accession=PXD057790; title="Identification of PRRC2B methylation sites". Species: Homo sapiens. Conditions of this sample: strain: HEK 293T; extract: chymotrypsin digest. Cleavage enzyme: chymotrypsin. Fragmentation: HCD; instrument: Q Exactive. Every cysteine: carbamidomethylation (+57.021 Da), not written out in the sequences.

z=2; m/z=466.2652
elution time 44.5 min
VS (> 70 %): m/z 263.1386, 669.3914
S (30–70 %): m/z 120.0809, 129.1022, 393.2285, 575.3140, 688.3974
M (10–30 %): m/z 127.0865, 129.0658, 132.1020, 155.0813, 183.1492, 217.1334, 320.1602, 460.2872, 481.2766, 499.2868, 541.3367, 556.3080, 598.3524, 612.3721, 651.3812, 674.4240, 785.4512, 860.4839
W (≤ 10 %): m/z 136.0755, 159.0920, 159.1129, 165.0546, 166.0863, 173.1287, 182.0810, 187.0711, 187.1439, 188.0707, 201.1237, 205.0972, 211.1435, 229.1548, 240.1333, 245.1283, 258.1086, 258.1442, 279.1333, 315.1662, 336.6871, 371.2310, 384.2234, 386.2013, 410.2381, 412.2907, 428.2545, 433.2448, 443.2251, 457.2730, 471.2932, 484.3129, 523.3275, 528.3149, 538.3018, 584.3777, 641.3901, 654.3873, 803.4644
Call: AGEKILGPF (99%)
Chemical formula: C44H70N10O12 | Precursor mass error: -1.7 ppm | Share of listed intensity explained: 63% | Cleavages seen: 8 of 8 | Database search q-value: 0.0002 | Source protein: Structural maintenance of chromosomes protein 4 (SMC4, Q9NTJ3) | Protein's organism: Homo sapiens | Neutral mass: 930.516 Da | Stretches of unproven order: none
Fragment assignments: immonium F at 120.0809, internal GP-CO at 127.0865, b2 at 129.0658, internal GP at 155.0813, y1 at 166.0863, internal GE at 187.0711, internal EK-H2O at 240.1333, y2-H2O at 245.1283, b3 at 258.1086, internal EK at 258.1442, y2 at 263.1386, internal GEK at 315.1662, y3 at 320.1602, internal EKI at 371.2310, b4 at 386.2013, y7-H2O(2+) at 393.2285, internal KILG at 412.2907, y4 at 433.2448, a5 at 471.2932, b5-H2O at 481.2766, internal EKIL at 484.3129, b5 at 499.2868, a6 at 584.3777, b6 at 612.3721, b7-H2O at 651.3812, b7 at 669.3914, y6 at 674.4240, y7-H2O at 785.4512, y7 at 803.4644, y8 at 860.4839